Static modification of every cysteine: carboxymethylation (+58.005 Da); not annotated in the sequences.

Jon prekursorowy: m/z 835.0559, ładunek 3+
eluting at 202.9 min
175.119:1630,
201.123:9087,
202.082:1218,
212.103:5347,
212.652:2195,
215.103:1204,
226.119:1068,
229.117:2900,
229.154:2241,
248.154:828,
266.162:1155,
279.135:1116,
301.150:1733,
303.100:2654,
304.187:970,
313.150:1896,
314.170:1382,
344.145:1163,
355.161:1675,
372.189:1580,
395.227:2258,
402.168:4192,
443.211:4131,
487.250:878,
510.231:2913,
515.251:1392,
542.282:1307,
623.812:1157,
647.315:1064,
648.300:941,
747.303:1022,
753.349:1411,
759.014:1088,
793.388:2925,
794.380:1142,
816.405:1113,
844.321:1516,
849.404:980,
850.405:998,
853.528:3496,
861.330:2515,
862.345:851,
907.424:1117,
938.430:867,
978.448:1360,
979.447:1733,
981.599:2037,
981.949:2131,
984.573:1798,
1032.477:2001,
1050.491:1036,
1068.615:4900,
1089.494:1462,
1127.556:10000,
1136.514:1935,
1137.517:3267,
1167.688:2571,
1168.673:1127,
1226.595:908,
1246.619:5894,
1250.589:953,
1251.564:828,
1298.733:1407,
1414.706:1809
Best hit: DIPNTSSMENPAPNKNPWDTFK, probability 90%
Mods: none; Calculated monoisotopic mass: 2502.1485 Da; Matched intensity: 27%; Cleavages seen: 10 of 21; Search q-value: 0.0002; Observed mass: 2502.146 Da
Identified fragments: {"201.123": "a2+", "1246.619": "y10+", "793.388": "y6+", "229.117": "b2+", "395.227": "y3+", "981.949": "y17++", "1032.477": "y18++", "313.150": "int PNT", "1414.706": "y12+", "1089.494": "y19++", "623.812": "y10++", "907.424": "y7+", "759.014": "y20+++", "938.430": "y16++"}

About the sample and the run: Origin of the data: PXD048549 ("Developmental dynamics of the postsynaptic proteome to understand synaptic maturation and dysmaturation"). Organisms in this study: Callithrix jacchus and Mus musculus. The sample: health: normal; time: adult; extract: postsynaptic density fraction. The digesting enzyme was trypsin. Spectra from Q Exactive HF-X, fragmentation method HCD.